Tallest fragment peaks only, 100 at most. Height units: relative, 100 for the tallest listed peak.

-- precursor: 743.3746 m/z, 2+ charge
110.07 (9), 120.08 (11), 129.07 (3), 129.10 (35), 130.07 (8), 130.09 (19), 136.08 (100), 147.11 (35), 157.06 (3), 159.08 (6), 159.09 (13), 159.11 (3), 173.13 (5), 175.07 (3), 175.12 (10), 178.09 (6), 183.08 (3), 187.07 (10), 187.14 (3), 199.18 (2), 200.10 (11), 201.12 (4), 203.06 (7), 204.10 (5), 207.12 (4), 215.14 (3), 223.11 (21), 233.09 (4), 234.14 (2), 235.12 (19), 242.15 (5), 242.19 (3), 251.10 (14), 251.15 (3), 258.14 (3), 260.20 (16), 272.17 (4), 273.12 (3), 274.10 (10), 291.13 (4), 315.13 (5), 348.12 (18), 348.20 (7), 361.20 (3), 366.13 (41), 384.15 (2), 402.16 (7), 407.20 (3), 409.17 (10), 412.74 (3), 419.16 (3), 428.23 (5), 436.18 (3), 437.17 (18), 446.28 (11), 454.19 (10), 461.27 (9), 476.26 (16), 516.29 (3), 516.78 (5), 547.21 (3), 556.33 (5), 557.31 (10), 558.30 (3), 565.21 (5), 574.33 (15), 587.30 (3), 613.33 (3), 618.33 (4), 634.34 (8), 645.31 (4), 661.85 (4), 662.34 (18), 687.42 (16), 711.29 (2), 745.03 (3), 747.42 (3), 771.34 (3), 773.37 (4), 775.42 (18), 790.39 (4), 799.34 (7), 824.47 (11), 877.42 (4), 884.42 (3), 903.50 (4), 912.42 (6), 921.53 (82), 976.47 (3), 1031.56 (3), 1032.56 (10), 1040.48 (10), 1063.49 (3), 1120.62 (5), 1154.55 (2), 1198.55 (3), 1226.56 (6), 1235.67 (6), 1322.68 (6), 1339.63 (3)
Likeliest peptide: YSDAQPHIQWLK, fair; YSDAQPHIQWIK, speculative
The I/L forms fit the peaks equally well.
Observed mass: 1484.735 Da
Annotated peaks, taking the likeliest candidate:
110.07: imm. H
129.10: y1-H2O
130.09: y1-NH3
136.08: imm. Y
147.11: y1
159.08: int. DA-CO
159.09: imm. W
175.07: int. SD-CO
187.07: int. DA
200.10: int. AQ
203.06: int. SD
207.12: int. PH-CO
223.11: a2
233.09: b2-H2O
235.12: int. PH
242.15: int. IQ
242.19: y2-H2O
251.10: b2
251.15: int. HI
260.20: y2
274.10: int. SDA
315.13: int. DAQ
348.12: b3-H2O
348.20: int. PHI
366.13: b3
402.16: int. SDAQ
409.17: a4
412.74: y6²⁺
419.16: b4-H2O
428.23: int. IQW
437.17: b4
446.28: y3
461.27: y7²⁺
476.26: int. QPHI
516.78: y8-NH3²⁺
547.21: b5-H2O
556.33: y4-H2O
557.31: y4-NH3
574.33: y4
618.33: y10²⁺
661.85: y11²⁺
662.34: int. PHIQW
687.42: y5
771.34: a7
775.42: int. PHIQWL
799.34: b7
824.47: y6
884.42: a8
912.42: b8
921.53: y7
1032.56: y8-NH3
1040.48: b9
1120.62: y9
1226.56: b10
1322.68: y11
1339.63: b11

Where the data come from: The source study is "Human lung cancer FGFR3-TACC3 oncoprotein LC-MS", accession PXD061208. The sample analysed here came from Homo sapiens. RIPA lysis, anti-FLAG M2 bead immunoprecipitation, FASP trypsin digestion; nanoLC (C18, 60 min gradient) on Orbitrap Exploris 480 with FAIMS (-40/-60 V), DDA HCD, label-free. Recorded for this sample: strain: A549; material: cell lysate immunoprecipitate; genotype: FGFR3 overexpression; extract: anti-FLAG immunoprecipitation. Proteins were digested with trypsin. The measurements used Orbitrap Exploris 480 as the mass spectrometer and HCD for fragmentation.